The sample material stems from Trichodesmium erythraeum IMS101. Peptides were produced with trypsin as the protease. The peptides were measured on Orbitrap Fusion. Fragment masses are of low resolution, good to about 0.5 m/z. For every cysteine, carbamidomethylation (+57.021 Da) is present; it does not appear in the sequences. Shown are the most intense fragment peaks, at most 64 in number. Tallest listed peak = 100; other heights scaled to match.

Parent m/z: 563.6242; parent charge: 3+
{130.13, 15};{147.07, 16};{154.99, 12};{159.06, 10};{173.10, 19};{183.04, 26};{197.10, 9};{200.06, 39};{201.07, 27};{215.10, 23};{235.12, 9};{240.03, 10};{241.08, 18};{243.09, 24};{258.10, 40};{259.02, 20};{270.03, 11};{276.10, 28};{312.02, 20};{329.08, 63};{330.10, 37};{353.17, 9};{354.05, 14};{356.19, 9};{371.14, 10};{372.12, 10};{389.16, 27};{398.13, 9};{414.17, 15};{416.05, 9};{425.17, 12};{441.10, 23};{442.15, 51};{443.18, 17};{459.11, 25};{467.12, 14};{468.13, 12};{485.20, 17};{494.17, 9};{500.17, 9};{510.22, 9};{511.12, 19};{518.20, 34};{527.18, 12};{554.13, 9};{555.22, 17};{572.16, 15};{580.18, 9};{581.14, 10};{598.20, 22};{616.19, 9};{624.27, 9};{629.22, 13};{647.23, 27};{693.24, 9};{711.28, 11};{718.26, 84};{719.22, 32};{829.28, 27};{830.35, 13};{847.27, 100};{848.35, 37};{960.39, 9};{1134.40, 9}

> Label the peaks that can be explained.
y(1) +K	147.07
y(2) +E	276.10
y(3) +I	389.16
y(4) +E	518.20
y(5) +E	647.23
y(6) +A	718.26
y(7) +E	847.27
y(8) +I	960.39
y(10) +SS	1134.40
b(2) +AQ	200.06
b(3) +E	329.08
b(4) +I	442.15
b(5) +I	555.22
y(2)-H2O	258.10
y(3)-H2O	371.14
y(4)-H2O	500.17
y(5)-H2O	629.22
b(2)-NH3	183.04
b(3)-NH3	312.02
b(4)-NH3	425.17
b(7)-H2O	711.28
b(7)-H2O^2	356.19
a(4)	414.17
y(11)^2 or b(6)-H2O	624.27
b(4) isotope	443.18
y(6) isotope	719.22
y(7) isotope	848.35

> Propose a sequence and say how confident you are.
{"AQEIISSIEAEEIEK": 0.99}